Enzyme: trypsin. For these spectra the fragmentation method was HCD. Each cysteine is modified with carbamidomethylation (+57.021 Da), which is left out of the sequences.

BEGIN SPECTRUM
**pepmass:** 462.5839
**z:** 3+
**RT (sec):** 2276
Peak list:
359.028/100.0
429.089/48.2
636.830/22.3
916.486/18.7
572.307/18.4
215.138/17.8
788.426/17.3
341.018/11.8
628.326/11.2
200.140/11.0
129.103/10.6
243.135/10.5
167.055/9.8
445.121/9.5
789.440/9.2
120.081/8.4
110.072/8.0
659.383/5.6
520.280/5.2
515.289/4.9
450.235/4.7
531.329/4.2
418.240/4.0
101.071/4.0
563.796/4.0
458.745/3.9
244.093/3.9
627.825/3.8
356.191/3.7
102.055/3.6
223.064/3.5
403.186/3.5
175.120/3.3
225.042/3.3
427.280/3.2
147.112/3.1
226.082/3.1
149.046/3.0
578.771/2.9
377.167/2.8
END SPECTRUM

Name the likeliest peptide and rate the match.
IENLQEQLRDK 0.99

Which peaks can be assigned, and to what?
147.112 (y(1)), 418.240 (y(3)), 531.329 (y(4)), 659.383 (y(5)), 788.426 (y(6)), 916.486 (y(7)), 458.745 (y(7)^2), 515.289 (y(8)^2), 572.307 (y(9)^2), 636.830 (y(10)^2), 243.135 (b(2)), 129.103 (y(1)-H2O), 450.235 (y(7)-NH3^2), 563.796 (y(9)-NH3^2), 627.825 (y(10)-H2O^2), 628.326 (y(10)-NH3^2), 215.138 (a(2)), 356.191 (internal-NLQ), 101.071 (Imm-Q), 102.055 (Imm-E)